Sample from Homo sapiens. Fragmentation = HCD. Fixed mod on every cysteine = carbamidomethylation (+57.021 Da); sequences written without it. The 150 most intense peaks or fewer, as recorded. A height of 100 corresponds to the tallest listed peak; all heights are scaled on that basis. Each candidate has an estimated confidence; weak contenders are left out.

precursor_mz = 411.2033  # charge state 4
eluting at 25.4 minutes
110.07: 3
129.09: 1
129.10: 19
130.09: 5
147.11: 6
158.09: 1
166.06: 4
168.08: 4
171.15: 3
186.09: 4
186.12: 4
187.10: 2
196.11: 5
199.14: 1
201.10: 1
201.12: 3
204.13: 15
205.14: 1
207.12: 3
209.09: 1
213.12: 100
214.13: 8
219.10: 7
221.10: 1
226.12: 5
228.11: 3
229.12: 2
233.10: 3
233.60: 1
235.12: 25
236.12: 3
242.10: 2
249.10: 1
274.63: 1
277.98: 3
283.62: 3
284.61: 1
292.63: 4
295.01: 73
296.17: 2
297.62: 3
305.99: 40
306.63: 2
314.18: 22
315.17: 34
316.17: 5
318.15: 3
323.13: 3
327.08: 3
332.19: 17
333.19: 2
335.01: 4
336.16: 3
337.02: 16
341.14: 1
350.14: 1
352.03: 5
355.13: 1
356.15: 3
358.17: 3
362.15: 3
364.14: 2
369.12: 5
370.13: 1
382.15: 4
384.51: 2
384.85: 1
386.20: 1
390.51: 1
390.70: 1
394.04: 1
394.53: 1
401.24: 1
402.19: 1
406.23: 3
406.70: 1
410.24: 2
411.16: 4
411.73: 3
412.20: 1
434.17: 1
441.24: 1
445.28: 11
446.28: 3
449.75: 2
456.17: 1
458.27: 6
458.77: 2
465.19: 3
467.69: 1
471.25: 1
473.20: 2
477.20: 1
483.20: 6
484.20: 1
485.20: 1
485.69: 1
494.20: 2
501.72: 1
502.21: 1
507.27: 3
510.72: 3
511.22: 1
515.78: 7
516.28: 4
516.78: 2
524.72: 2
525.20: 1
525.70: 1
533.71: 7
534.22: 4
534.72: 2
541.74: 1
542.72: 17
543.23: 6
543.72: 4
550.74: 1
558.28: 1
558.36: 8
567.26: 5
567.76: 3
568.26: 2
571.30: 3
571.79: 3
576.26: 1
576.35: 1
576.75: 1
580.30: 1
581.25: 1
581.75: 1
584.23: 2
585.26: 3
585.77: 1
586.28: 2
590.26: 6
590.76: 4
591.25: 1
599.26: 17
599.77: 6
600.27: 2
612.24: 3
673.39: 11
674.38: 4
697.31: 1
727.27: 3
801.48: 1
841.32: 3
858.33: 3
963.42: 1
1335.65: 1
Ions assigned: 147.11 [y1 +K], 204.13 [y2 +G], 332.19 [y3 +Q], 445.28 [y4 +I], 558.36 [y5 +L], 673.39 [y6 +D], 801.48 [y7 +K], 401.24 [y7^2+], 458.27 [y8^2+ +N], 515.78 [y9^2+ +D], 580.30 [y10^2+ +E], 235.12 [b2 +PH], 382.15 [b3 +M[+15.9949]], 483.20 [b4 +T], 242.10 [b4^2+], 612.24 [b5 +E], 306.63 [b5^2+], 727.27 [b6 +D], 364.14 [b6^2+], 841.32 [b7 +N], 485.20 [b8^2+ +K], 542.72 [b9^2+ +D], 362.15 [b9^3+], 599.26 [b10^2+ +L], 129.10 [y1-H2O], 130.09 [y1-NH3], 186.12 [y2-H2O], 314.18 [y3-H2O], 315.17 [y3-NH3], 158.09 [y3-NH3^2+], 449.75 [y8-NH3^2+], 507.27 [y9-NH3^2+], 571.30 [y10-H2O^2+], 571.79 [y10-NH3^2+], 318.15 [b3-CH4SO], 465.19 [b4-H2O], 233.10 [b4-H2O^2+], 297.62 [b5-H2O^2+], 355.13 [b6-H2O^2+], 533.71 [b9-H2O^2+], 590.26 [b10-H2O^2+], 207.12 [a2], 406.70 [precursor-H2O^4+], 358.17 [internal DNK], 471.25 [internal NKDL], 473.20 [internal DNKD], 110.07 [Imm-H], 205.14 [y2 M+1], 233.60 [b4-H2O^2+ M+1], 236.12 [b2 M+1], 316.17 [y3-NH3 M+1], 333.19 [y3 M+1], 446.28 [y4 M+1], 458.77 [y8^2+ M+1], 534.22 [b9-H2O^2+ M+1], 534.72 [b9-H2O^2+ M+2], 543.23 [b9^2+ M+1], 543.72 [b9^2+ M+2], 590.76 [b10-H2O^2+ M+1], 599.77 [b10^2+ M+1], 600.27 [b10^2+ M+2]
Interpretation: PHM[+15.9949]TEDNKDLIQGK
Confidence: very high
Other candidates: none close
Modified residues: oxidation on M3; Chemical formula: C68H112N20O25S; Calculated mass: 1640.7828 Da; Precursor error: +0.8 ppm; Backbone bonds with an ion: 12 of 13; From protein: Protein disulfide-isomerase A3 (PDIA3, P30101); Position in protein: 245-258; Species: Homo sapiens; Measured neutral mass: 1640.784 Da; Stretches of unproven order: P1-H2